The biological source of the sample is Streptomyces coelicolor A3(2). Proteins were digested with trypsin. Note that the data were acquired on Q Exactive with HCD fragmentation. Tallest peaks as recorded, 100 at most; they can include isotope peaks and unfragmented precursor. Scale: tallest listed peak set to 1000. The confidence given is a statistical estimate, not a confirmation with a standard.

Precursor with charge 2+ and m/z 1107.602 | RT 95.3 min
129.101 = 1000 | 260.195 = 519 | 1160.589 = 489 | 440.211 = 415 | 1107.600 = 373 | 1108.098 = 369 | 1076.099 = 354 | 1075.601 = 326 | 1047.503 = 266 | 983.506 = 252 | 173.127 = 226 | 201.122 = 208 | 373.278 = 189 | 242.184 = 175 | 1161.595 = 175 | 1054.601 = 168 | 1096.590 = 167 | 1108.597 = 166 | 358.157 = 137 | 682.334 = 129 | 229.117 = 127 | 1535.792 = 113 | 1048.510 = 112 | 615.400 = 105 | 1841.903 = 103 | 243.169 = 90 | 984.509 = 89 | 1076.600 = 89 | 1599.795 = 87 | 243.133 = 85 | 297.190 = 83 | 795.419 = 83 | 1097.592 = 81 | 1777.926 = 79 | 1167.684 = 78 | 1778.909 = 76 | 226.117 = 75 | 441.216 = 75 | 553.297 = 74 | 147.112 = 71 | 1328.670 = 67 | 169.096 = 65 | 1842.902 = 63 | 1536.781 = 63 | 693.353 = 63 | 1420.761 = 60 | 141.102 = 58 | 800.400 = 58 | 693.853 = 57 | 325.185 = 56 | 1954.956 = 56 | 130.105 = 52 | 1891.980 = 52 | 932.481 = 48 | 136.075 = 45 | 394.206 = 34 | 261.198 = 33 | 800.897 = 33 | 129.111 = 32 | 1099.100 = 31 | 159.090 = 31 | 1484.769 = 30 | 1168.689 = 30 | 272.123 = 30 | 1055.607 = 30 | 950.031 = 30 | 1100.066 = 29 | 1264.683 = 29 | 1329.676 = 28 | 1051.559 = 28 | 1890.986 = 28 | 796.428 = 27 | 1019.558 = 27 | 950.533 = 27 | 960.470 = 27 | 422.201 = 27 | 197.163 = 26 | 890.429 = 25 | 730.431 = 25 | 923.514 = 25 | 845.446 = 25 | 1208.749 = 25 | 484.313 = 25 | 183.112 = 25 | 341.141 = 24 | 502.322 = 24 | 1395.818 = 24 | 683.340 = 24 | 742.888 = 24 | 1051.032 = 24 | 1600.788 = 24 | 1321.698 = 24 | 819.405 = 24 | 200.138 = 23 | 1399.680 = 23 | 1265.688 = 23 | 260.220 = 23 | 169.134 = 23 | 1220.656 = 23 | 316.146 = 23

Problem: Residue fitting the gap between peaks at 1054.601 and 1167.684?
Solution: The spacing comes out at 113.083. That corresponds to leucine or isoleucine (L/I), residue mass 113.084.

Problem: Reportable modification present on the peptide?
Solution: Yes, it is modified: oxidation on M6.

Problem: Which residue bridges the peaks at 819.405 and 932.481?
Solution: Delta = 113.076; match: leucine or isoleucine (L/I) (residue mass 113.084).

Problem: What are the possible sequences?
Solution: TVDSLM[+15.9949]RLDLPAGVDIEIKL
Estimated probability: 99%

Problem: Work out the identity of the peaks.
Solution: 173.127 is a2; 183.112 is b2-H2O; 201.122 is b2; 226.117 is internal PAG; 242.184 is y2-H2O; 243.169 is y2-NH3; 260.195 is y2; 261.198 is y2 13C; 272.123 is internal GVD; 316.146 is b3; 325.185 is internal PAGV; 358.157 is internal DIE; 373.278 is y3; 440.211 is internal PAGVD; 441.216 is internal PAGVD 13C; 484.313 is y4-H2O; 502.322 is y4; 553.297 is internal PAGVDI; 615.400 is y5; 693.353 is b13^2; 693.853 is b13^2 13C; 730.431 is y6; 742.888 is b14^2; 800.400 is b15^2; 800.897 is b15^2 13C; 819.405 is b7; 932.481 is b8; 950.031 is y17^2; 950.533 is y17^2 13C; 983.506 is b9-CH4SO; 984.509 is b9-CH4SO 13C; 1047.503 is b9; 1048.510 is b9 13C; 1054.601 is y10; 1055.607 is y10 13C; 1075.601 is precursor-CH4SO^2; 1076.099 is precursor-CH4SO^2 13C; 1076.600 is precursor-CH4SO^2 13C2; 1096.590 is b10-CH4SO; 1097.592 is b10-CH4SO 13C; 1099.100 is precursor-NH3^2; 1107.600 is precursor^2; 1108.098 is precursor^2 13C; 1108.597 is precursor^2 13C2; 1160.589 is b10; 1161.595 is b10 13C; 1167.684 is y11; 1168.689 is y11 13C; 1264.683 is y12-H2O; 1265.688 is y12-H2O 13C; 1321.698 is b13-CH4SO; 1328.670 is b12; 1329.676 is b12 13C; 1395.818 is y13; 1420.761 is b14-CH4SO; 1484.769 is b14; 1535.792 is b15-CH4SO; 1599.795 is b15; 1600.788 is b15 13C; 1777.926 is b17-CH4SO; 1841.903 is b17; 1842.902 is b17 13C

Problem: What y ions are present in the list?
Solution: y2, y3, y4, y5, y6, y10, y11, y13 and y17.